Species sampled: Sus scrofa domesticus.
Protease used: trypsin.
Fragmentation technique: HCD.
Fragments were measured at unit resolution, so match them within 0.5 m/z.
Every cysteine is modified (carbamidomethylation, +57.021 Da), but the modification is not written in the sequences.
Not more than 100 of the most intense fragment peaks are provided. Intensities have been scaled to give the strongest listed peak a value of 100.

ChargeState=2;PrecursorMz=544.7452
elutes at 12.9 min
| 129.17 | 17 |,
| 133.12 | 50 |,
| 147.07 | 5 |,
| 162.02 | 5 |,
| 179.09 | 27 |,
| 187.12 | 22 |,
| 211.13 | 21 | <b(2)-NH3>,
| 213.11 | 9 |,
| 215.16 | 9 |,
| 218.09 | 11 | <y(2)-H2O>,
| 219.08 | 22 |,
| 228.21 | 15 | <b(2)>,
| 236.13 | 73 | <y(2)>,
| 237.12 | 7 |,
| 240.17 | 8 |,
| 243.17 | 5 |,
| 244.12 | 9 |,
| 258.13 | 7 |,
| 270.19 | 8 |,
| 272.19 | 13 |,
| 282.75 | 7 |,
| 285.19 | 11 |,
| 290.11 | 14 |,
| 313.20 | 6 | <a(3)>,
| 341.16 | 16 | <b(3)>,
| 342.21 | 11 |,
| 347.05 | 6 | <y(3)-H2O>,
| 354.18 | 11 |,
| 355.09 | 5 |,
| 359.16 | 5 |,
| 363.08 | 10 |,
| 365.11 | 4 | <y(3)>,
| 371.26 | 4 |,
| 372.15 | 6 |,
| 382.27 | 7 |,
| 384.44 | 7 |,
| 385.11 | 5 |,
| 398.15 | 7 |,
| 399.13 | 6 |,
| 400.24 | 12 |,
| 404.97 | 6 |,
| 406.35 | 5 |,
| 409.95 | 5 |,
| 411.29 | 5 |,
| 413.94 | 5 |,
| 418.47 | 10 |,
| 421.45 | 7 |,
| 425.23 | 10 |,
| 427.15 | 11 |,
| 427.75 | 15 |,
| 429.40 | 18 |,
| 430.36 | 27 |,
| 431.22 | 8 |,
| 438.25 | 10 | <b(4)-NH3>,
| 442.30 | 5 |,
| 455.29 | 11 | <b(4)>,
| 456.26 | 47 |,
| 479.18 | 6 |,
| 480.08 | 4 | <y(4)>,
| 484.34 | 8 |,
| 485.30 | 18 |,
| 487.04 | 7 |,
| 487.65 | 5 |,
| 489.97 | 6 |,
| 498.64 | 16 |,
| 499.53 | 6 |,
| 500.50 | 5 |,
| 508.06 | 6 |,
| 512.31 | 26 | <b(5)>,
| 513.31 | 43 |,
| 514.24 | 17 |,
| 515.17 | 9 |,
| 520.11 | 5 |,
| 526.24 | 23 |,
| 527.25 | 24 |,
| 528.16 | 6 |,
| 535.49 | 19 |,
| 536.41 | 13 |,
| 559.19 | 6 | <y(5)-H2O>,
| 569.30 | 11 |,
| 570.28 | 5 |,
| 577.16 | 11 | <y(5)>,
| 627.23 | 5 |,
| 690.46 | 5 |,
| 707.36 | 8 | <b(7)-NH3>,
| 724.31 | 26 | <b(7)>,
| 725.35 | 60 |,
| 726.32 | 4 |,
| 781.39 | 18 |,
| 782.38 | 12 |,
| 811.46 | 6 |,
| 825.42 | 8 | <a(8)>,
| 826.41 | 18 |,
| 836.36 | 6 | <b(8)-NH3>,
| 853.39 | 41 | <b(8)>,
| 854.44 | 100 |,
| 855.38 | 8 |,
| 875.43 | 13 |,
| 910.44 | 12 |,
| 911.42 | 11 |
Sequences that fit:
#1 ARINGPDECG - very high
PTMs: only the fixed ones; Calculated monoisotopic mass: 1087.4717 Da; Cleavages seen: 7 of 9; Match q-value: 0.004